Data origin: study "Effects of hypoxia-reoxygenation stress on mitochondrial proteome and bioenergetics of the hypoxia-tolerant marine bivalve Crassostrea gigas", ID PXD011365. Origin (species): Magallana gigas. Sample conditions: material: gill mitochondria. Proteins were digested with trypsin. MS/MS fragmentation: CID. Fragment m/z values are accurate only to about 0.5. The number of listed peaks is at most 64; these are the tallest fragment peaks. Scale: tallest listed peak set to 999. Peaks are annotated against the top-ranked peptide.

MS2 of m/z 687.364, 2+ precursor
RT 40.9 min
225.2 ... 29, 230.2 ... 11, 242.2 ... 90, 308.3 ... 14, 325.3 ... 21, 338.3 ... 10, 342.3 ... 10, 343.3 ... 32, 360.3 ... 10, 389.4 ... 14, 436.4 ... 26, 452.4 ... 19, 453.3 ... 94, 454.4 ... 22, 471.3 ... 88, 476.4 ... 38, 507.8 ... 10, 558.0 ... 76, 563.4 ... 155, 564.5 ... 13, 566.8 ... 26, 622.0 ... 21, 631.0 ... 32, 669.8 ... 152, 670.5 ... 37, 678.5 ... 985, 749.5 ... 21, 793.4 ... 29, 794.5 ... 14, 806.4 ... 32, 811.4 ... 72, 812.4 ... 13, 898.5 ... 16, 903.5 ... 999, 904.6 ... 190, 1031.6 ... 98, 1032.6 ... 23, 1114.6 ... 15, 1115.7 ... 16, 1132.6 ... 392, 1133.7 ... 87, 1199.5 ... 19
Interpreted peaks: 225.2 -> b2-NH3; 242.2 -> b2; 325.3 -> b3-H2O; 343.3 -> b3; 453.3 -> b4-H2O; 471.3 -> b4; 476.4 -> y4; 558.0 -> y10-H2O^2; 563.4 -> y5; 564.5 -> y5 iso1; 566.8 -> y10^2; 622.0 -> y11-H2O^2; 631.0 -> y11^2; 678.5 -> prec-H2O^2; 749.5 -> y6; 793.4 -> b7-H2O; 806.4 -> y7; 811.4 -> b7; 812.4 -> b7 iso1; 898.5 -> b8; 903.5 -> y8; 904.6 -> y8 iso1; 1031.6 -> y9; 1032.6 -> y9 iso1; 1114.6 -> y10-H2O; 1132.6 -> y10; 1133.7 -> y10 iso1
Sequence: IQTQPGWSSTLR [0.99]
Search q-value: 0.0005
Measured neutral mass: 1372.713 Da